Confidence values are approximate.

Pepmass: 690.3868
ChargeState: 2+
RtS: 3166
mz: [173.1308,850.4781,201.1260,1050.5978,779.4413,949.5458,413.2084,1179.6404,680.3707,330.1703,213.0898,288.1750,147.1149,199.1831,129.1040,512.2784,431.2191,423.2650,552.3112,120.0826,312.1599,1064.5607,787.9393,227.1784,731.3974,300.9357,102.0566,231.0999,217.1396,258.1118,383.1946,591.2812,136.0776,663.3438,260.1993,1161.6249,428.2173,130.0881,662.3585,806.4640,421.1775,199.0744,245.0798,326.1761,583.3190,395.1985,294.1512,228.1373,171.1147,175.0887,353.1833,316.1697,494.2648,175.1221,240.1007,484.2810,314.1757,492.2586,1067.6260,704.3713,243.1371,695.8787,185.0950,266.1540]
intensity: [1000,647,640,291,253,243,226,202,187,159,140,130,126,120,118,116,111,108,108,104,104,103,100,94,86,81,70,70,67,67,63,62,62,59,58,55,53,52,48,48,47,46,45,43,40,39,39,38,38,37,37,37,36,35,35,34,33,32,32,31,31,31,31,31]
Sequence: SLETVAVQEYLK
Assignment confidence: secure
PTMs: none; Monoisotopic mass: 1378.7344 Da; Cleavages seen: 10 of 11; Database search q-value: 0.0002; Protein match: GntR family transcriptional regulator (RAK27_10330, A0AAW9JUV6); Species: Carnobacterium maltaromaticum; Neutral mass: 1378.759 Da; Stretches of unproven order: S1-L2
Annotation:
y1: 147.1149
y2: 260.1993
y3: 423.2650
y4: 552.3112
y5: 680.3707
y6: 779.4413
y7: 850.4781
y8: 949.5458
y9: 1050.5978
y10: 1179.6404
b2: 201.1260
b3: 330.1703
b4: 431.2191
y1-H2O: 129.1040
y1-NH3: 130.0881
y5-H2O: 662.3585
y5-NH3: 663.3438
y10-H2O: 1161.6249
b3-H2O: 312.1599
b4-H2O: 413.2084
b5-H2O: 512.2784
b6-H2O: 583.3190
a2: 173.1308
int VA: 171.1147
int ET-H2O: 213.0898
int VQ: 228.1373
int ET: 231.0999
int QE-H2O: 240.1007
int LE: 243.1371
int QE: 258.1118
int QEY: 421.1775
int AVQE: 428.2173
imm E: 102.0566
imm Y: 136.0776

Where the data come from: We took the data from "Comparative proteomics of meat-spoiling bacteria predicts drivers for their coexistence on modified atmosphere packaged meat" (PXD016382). The sample: material: bacterial cells; medium: meat simulation medium; time: exponential growth phase. Enzyme: trypsin. Precursors were fragmented using HCD; instrument: Q Exactive HF-X.